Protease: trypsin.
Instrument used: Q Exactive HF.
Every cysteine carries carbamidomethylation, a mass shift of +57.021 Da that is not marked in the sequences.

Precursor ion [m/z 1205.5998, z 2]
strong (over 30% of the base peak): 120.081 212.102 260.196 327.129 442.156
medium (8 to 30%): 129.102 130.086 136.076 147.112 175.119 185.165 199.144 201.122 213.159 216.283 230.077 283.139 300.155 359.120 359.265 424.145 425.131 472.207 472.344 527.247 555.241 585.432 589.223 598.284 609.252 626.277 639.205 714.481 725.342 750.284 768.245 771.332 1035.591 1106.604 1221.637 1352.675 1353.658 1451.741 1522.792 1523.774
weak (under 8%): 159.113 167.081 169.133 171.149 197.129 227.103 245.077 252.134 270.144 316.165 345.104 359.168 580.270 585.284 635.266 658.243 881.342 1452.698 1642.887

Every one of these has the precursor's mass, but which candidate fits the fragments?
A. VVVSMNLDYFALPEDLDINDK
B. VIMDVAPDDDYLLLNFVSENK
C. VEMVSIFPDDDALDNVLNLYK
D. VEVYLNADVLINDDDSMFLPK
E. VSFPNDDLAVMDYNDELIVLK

Answer: E, VSFPNDDLAVMDYNDELIVLK. The b and y ions that match come to 3 for A, 2 for B, 1 for C, 1 for D and 11 for E.

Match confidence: 99%
Matched peaks: 120.081 [imm. F] | 129.102 [y1-18] | 130.086 [y1-17] | 136.076 [imm. Y] | 147.112 [y1] | 159.113 [a2] | 260.196 [y2] | 300.155 [internal DLA] | 316.165 [b3-18] | 327.129 [internal PND] | 345.104 [internal NDD] | 359.120 [internal NDE] | 359.168 [internal FPN] | 359.265 [y3] | 442.156 [internal PNDD] | 472.344 [y4] | 555.241 [internal PNDDL] | 585.432 [y5] | 626.277 [internal PNDDLA] | 714.481 [y6] | 1106.604 [y9] | 1221.637 [y10] | 1352.675 [y11] | 1451.741 [y12] | 1522.792 [y13]